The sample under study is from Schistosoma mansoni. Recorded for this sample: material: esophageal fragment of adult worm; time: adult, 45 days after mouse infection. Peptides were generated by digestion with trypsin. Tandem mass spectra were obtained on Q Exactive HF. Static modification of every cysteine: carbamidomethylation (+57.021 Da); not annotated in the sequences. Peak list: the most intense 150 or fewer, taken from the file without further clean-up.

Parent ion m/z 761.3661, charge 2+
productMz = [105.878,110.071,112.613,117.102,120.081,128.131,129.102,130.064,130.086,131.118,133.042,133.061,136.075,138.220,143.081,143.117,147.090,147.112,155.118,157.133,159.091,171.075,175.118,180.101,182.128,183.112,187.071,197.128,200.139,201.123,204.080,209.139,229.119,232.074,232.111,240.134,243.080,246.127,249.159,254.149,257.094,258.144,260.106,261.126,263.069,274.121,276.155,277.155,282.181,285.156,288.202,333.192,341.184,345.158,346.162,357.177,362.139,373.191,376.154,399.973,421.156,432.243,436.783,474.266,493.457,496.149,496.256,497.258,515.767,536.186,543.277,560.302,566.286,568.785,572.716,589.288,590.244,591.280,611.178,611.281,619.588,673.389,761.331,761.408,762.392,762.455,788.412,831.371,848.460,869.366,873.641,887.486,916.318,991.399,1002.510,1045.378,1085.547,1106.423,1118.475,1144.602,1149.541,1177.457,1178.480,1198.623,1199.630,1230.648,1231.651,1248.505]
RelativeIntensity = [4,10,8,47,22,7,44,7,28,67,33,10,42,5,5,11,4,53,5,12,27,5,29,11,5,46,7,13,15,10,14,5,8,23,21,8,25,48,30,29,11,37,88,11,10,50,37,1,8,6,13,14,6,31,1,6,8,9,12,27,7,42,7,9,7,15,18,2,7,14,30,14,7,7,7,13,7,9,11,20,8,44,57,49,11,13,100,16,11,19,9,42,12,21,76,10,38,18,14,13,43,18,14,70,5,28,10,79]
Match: VCLM(+15.99)DVDIQGVEK, 0.99
Modifications: oxidation on M4; Matched intensity: 40%; Backbone bonds with an ion: 10 of 12; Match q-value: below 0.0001; Source protein: guanylate kinase (A0A3Q0KMR2); Residues: 102-114; Neutral mass: 1520.718 Da; Order not fixed by the main ion series: V1-C2, G10-V11
Ion assignments: 129.102 = y1-H2O, 130.086 = y1-NH3, 133.042 = immonium C(cam), 147.112 = y1, 232.111 = a2, 258.144 = y2-H2O, 260.106 = b2, 276.155 = y2, 285.156 = internal QGV, 357.177 = internal DIQ, 362.139 = internal M(+15.99)DV, 373.191 = b3, 376.154 = internal LM(+15.99)D, 421.156 = internal CLM(+15.99), 432.243 = y4, 536.186 = internal CLM(+15.99)D, 543.277 = y5-NH3, 560.302 = y5, 673.389 = y6, 788.412 = y7, 887.486 = y8, 1002.510 = y9, 1085.547 = y10-CH4SO, 1149.541 = y10, 1198.623 = y11-CH4SO, 1199.630 = y11-CH4SO isotope
Apparently also in the isolation window: LCAADCGYDYWK (2+, m/z 761.31): 274.121 = b2, 333.192 = y2, 345.158 = b3, 496.256 = y3, 611.281 = y4, 831.371 = y6, 991.399 = y7, 1106.423 = y8, 1177.457 = y9